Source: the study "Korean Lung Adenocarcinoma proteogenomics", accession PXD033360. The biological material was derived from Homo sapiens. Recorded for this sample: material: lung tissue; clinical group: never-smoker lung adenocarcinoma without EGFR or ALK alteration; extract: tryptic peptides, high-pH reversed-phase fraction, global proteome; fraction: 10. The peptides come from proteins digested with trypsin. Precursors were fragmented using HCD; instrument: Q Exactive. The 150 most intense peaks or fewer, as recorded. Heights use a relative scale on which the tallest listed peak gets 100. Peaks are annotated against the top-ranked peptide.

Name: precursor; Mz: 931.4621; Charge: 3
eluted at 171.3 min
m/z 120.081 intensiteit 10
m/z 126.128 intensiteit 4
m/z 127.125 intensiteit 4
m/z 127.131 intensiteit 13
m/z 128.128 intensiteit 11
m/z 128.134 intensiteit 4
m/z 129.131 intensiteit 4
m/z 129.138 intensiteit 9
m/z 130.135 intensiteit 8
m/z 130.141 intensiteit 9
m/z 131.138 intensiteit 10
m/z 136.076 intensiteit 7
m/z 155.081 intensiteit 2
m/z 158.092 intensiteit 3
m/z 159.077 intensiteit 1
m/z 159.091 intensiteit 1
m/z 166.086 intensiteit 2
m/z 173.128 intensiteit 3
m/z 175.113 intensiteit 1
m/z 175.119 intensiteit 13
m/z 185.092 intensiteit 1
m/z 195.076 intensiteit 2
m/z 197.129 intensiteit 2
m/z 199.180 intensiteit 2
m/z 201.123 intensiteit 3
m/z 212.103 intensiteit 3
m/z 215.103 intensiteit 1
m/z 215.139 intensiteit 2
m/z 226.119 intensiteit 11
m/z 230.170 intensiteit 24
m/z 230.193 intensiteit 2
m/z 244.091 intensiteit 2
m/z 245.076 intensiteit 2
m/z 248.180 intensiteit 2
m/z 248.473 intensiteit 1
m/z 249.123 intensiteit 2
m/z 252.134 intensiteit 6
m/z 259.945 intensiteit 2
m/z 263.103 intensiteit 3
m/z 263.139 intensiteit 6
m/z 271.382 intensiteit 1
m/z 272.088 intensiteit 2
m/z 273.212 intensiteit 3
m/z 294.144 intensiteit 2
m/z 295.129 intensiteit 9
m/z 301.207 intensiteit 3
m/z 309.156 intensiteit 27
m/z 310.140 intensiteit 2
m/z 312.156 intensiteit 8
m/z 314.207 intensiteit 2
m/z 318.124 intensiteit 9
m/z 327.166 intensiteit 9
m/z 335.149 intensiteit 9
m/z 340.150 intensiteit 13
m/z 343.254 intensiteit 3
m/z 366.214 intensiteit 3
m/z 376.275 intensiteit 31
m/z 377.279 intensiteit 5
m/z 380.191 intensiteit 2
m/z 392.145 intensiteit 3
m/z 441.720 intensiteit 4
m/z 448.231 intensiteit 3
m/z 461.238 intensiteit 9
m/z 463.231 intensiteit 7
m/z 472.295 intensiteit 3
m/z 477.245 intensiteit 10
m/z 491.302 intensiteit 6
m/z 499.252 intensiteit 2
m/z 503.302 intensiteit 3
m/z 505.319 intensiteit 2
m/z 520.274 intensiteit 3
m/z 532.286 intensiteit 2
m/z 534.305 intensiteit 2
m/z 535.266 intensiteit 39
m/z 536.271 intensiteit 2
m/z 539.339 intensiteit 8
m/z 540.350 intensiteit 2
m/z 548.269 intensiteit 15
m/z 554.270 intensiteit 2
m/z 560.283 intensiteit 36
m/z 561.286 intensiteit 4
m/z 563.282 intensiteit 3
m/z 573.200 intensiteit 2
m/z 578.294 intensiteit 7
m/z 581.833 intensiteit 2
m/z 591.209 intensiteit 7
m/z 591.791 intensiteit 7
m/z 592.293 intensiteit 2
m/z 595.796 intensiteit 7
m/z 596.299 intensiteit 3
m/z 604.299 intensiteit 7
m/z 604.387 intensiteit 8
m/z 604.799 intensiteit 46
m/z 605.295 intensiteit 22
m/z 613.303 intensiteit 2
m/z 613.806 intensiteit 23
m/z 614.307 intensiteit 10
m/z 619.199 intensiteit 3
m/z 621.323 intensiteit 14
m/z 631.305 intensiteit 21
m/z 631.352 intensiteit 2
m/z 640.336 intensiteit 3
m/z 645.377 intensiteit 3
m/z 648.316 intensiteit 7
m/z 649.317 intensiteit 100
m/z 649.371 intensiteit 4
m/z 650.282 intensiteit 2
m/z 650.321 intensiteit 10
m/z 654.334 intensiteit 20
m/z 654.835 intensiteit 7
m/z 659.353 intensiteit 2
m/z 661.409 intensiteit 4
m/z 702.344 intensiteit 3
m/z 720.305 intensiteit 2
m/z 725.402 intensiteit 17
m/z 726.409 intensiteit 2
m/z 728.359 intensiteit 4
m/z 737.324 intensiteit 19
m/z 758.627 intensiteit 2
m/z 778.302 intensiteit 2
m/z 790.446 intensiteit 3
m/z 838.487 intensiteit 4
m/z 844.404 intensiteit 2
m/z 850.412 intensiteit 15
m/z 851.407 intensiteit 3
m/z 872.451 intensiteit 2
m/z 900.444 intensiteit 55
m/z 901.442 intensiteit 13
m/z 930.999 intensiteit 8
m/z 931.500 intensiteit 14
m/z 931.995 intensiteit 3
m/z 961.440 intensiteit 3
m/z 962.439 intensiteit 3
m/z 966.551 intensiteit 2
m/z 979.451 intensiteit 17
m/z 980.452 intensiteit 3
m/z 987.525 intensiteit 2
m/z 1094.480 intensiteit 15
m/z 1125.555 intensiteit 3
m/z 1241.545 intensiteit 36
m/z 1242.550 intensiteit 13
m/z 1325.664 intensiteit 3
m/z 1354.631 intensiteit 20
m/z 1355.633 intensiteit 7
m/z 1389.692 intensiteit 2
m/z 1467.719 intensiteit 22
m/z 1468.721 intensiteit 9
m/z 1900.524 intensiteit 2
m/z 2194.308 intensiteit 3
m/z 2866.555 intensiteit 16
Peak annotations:
F immonium 120.081
tag reporter 126.128
tag reporter 127.125
tag reporter 127.131
tag reporter 128.128
tag reporter 128.134
tag reporter 129.131
tag reporter 129.138
tag reporter 130.135
tag reporter 130.141
tag reporter 131.138
internal PG 155.081
y1-NH3 158.092
internal TV-CO 173.128
y1 175.119
internal TV 201.123
internal PQ 226.119
intact tag 230.170
internal DE 245.076
internal PPG 252.134
internal FD 263.103
a1 273.212
b1 301.207
internal PQT-H2O 309.156
internal TVL 314.207
y2-NH3 318.124
internal PQT 327.166
y2 335.149
internal PGPQ 380.191
internal FDE 392.145
y3 448.231
b2 461.238
internal PPGPQ 477.245
a3 520.274
y4 535.266
y4 isotope 536.271
b3 548.269
internal PPGPQT 578.294
a4 621.323
b4-H2O 631.305
b4 649.317
b4 isotope 650.321
b5-H2O 728.359
y6 737.324
y7 850.412
y7 isotope 851.407
a7 872.451
b7 900.444
b7 isotope 901.442
y8-H2O 961.440
y8-H2O isotope 962.439
y8 979.451
y8 isotope 980.452
y9 1094.480
b9 1125.555
y10 1241.545
y10 isotope 1242.550
b11 1325.664
y11 1354.631
y11 isotope 1355.633
y12 1467.719
y12 isotope 1468.721
Best hit: [+229.1629]-AC[+57.0215]STPPGPQTVLIFDELSDSLC[+57.0215]R (confidence 0.99)
Elemental formula: C117[13C]4H195N30[15N]O40S2
Error: -2.8 ppm
Share of listed intensity explained: 59%
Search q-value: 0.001
Organism: Homo sapiens
Precursor neutral mass: 2791.364 Da
Stretches of unproven order: P5-G7, P8-Q9, T10-V11, S18-D19